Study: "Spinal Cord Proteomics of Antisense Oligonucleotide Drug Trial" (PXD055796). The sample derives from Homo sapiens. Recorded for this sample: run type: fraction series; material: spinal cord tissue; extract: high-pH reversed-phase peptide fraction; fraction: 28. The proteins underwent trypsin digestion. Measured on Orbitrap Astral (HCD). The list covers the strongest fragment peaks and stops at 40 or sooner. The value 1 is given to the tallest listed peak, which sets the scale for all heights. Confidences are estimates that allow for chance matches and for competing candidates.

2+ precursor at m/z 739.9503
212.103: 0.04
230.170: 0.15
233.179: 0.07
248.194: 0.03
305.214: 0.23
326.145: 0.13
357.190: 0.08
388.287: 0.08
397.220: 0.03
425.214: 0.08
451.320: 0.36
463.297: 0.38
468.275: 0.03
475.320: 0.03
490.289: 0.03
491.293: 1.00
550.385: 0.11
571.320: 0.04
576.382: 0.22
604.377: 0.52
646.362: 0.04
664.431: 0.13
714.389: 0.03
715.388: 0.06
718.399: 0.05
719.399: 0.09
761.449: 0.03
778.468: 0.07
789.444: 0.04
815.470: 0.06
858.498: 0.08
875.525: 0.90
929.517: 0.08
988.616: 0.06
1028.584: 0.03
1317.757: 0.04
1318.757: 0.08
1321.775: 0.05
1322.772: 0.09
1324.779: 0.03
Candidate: (+304.21)-WIPNNVK(+304.21), weak or (+304.21)-WLPNNVK(+304.21), weak
What each peak is under the best match: 212.103 -> internal PN | 305.214 -> cleaved tag | 326.145 -> internal PNN | 425.214 -> internal PNNV | 451.320 -> y1 | 463.297 -> a1 | 491.293 -> b1 | 550.385 -> y2 | 576.382 -> a2 | 604.377 -> b2 | 664.431 -> y3 | 761.449 -> y4-17 | 778.468 -> y4 | 815.470 -> b4 | 858.498 -> y5-17 | 875.525 -> y5 | 929.517 -> b5 | 988.616 -> y6 | 1028.584 -> b6